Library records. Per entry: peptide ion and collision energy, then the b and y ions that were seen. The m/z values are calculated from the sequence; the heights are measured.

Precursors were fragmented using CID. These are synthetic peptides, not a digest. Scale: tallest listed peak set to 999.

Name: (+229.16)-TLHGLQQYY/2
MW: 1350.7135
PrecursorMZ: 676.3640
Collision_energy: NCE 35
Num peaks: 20
319.695 30 b4++
331.218 20 b1
345.145 80 y2
376.237 20 b5++
440.266 190 b6++
444.302 130 b2
454.717 60 y7++
473.203 50 y3
504.295 989 b7++
511.259 20 y8++
581.361 160 b3
585.827 999 b8++
601.262 60 y4
638.382 50 b4
714.346 20 y5
751.466 180 b5
771.367 40 y6
879.525 170 b6
908.426 30 y7
1007.584 40 b7

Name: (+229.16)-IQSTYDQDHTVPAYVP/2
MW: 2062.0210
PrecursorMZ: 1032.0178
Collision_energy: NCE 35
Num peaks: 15
546.292 40 y5
645.361 10 y6
659.393 30 b4
709.841 90 b10++
759.375 280 b11++
807.902 10 b12++
843.420 90 b13++
883.467 20 y8
924.952 340 b14++
937.483 50 b6
974.486 999 b15++
1180.568 40 b8
1317.627 20 b9
1418.675 20 b10
1517.743 180 b11

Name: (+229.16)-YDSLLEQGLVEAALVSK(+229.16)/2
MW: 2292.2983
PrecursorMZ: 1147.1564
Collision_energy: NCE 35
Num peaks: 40
376.276 350 y1
393.234 100 b1
463.308 659 y2
508.260 799 b2
523.326 20 y8++
562.376 360 y3
595.292 320 b3
608.379 30 y10++
672.408 20 y11++
675.460 410 y4
708.377 589 b4
736.930 40 y12++
746.497 420 y5
793.472 140 y13++
817.534 689 y6
821.461 749 b5
850.014 90 y14++
893.530 40 y15++
946.577 799 y7
950.503 999 b6
951.043 380 y16++
1045.646 769 y8
1078.562 759 b7
1135.583 240 b8
1158.729 220 y9
1215.751 729 y10
1248.667 619 b9
1343.810 669 y11
1347.736 659 b10
1472.852 669 y12
1476.778 549 b11
1547.815 370 b12
1585.936 430 y13
1618.853 310 b13
1699.020 100 y14
1731.937 330 b14
1786.052 669 y15
1831.005 310 b15
1901.079 160 y16
1918.037 160 b16

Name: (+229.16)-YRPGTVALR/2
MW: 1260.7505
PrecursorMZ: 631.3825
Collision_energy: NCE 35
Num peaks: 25
229.658 140 y4++
280.182 10 y5++
288.203 30 y2
308.692 10 y6++
352.208 20 b4++
357.219 10 y7++
359.240 30 y3
393.234 160 b1
402.732 10 b5++
435.269 80 y8++
452.266 70 b6++
458.309 80 y4
487.785 310 b7++
544.327 599 b8++
549.335 450 b2
559.356 50 y5
616.378 140 y6
646.387 20 b3
703.409 40 b4
713.430 999 y7
804.457 30 b5
869.532 80 y8
903.525 50 b6
974.562 170 b7
1087.646 789 b8

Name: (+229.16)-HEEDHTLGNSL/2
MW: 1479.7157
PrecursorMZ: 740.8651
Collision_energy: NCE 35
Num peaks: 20
333.177 24 y3
367.229 132 b1
390.198 24 y4
439.204 205 b5++
489.728 505 b6++
496.272 169 b2
503.282 156 y5
546.270 409 b7++
574.780 566 b8++
604.330 144 y6
625.314 325 b3
631.802 999 b9++
675.318 842 b10++
856.416 96 y8
877.400 541 b5
978.448 337 b6
985.458 60 y9
1091.532 241 b7
1114.501 36 y10
1148.553 84 b8

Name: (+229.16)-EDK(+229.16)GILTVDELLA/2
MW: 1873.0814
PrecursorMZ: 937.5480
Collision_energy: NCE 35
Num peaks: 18
474.240 60 b2
557.847 50 b6++
608.371 50 b7++
657.905 60 b8++
700.932 20 y11++
715.419 549 b9++
758.445 20 y12++
779.940 689 b10++
831.498 20 b3
836.482 999 b11++
873.493 40 y8
888.519 20 b4
893.024 769 b12++
1001.603 40 b5
1114.687 30 b6
1314.803 30 b8
1400.856 40 y11
1429.830 10 b9

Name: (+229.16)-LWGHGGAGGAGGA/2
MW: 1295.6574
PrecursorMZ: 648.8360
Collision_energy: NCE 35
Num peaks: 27
275.135 10 y4
332.156 20 y5
343.254 70 b1
389.178 60 y6
419.232 90 b6++
454.751 130 b7++
460.215 50 y7
477.712 30 y12++
483.261 220 b8++
511.772 809 b9++
517.237 60 y8
529.334 100 b2
547.291 999 b10++
574.258 240 y9
575.801 699 b11++
586.355 110 b3
604.312 769 b12++
711.317 30 y10
723.414 320 b4
768.338 60 y11
780.435 140 b5
837.457 80 b6
908.494 160 b7
954.418 50 y12
965.515 70 b8
1022.537 30 b9
1093.574 30 b10

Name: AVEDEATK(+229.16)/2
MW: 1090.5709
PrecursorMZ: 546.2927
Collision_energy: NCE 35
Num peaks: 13
171.113 50 b2
300.155 50 b3
376.276 929 y1
396.719 80 y5++
415.182 170 b4
461.240 440 y6++
477.323 999 y2
510.774 70 y7++
615.262 480 b6
677.403 140 y4
716.310 360 b7
792.430 230 y5
921.473 70 y6

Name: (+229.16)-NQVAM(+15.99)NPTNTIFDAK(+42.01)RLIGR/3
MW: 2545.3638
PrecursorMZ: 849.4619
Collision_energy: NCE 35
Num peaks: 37
307.708 10 y5++
344.213 70 b1
345.224 30 y3
428.280 849 y7++
458.309 60 y4
472.272 130 b2
485.793 50 y8++
559.327 20 y9++
571.340 170 b3
614.410 20 y5
615.870 40 y10++
642.377 140 b4
666.393 40 y11++
723.415 80 y12++
773.939 40 y13++
784.515 50 y6
789.413 90 b5
822.465 999 y14++
855.552 90 y7
879.487 80 y15++
903.456 110 b6
953.004 40 y16++
966.988 10 b15++
970.579 30 y8
988.523 150 y17++
1000.508 20 b7
1038.057 80 y18++
1045.039 40 b16++
1101.556 190 b8
1117.648 40 y9
1158.123 30 b18++
1186.633 130 b19++
1215.599 10 b9
1230.732 20 y10
1316.647 10 b10
1429.731 20 b11
1691.826 70 b13

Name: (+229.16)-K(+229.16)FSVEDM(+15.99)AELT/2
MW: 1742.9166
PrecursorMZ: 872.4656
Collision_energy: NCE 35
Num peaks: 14
525.323 60 b5++
580.265 10 y5
582.837 450 b6++
587.428 30 b1
656.355 60 b7++
691.873 160 b8++
734.497 10 b2
756.394 919 b9++
812.936 999 b10++
821.529 40 b3
920.597 30 b4
1049.640 40 b5
1164.667 90 b6
1382.739 10 b8

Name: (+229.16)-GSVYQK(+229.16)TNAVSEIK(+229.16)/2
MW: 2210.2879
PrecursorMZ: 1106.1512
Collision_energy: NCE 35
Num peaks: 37
374.224 90 b2
376.276 509 y1
473.292 180 b3
489.360 500 y2
611.863 30 b7++
618.402 130 y3
636.355 200 b4
668.885 130 b8++
704.403 150 b9++
705.434 709 y4
724.448 130 y9++
753.938 270 b10++
764.414 250 b5
788.477 180 y10++
797.454 180 b11++
804.503 330 y5
861.975 999 b12++
870.009 360 y11++
875.540 300 y6
918.517 390 b13++
919.543 190 y12++
963.059 200 y13++
989.583 290 y7
1090.631 480 y8
1121.672 250 b6
1222.720 190 b7
1336.763 290 b8
1407.800 360 b9
1447.888 260 y9
1506.868 509 b10
1575.947 120 y10
1593.900 110 b11
1722.943 320 b12
1739.010 120 y11
1836.027 290 b13
1838.079 140 y12
1925.111 20 y13

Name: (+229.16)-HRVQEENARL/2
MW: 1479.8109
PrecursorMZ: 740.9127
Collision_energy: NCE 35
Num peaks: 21
288.203 10 y2
359.240 20 y3
367.229 30 b1
440.254 10 b5++
473.283 190 y4
504.775 10 b6++
523.330 50 b2
557.802 30 y9++
561.796 60 b7++
597.315 100 b8++
602.326 250 y5
622.399 40 b3
675.365 999 b9++
731.368 180 y6
750.457 30 b4
859.427 20 y7
879.500 330 b5
958.495 110 y8
1008.542 160 b6
1122.585 40 b7
1193.622 10 b8

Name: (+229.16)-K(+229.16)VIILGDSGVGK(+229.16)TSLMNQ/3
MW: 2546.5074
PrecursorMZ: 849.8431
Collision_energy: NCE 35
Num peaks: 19
400.294 143 b3++
456.836 143 b4++
513.378 999 b5++
599.402 428 b7++
642.918 143 b8++
671.429 285 b9++
675.866 143 y11++
686.497 143 b2
720.963 428 b10++
749.474 285 b11++
799.581 285 b3
818.432 285 y14++
928.103 428 b12++
978.627 143 b13++
1022.143 143 b14++
1078.685 428 b15++
1107.603 285 y8
1144.205 428 b16++
1201.226 143 b17++

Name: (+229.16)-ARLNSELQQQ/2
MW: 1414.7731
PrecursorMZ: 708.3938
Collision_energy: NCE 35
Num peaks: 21
275.135 30 y2
301.207 20 b1
386.237 30 b5++
403.194 20 y3
450.759 100 b6++
457.308 30 b2
507.301 60 b7++
516.278 40 y4
558.294 20 y9++
570.393 50 b3
571.330 340 b8++
635.359 999 b9++
645.320 50 y5
684.435 130 b4
732.352 20 y6
771.467 30 b5
900.510 170 b6
1013.594 170 b7
1115.580 20 y9
1141.653 300 b8
1269.711 80 b9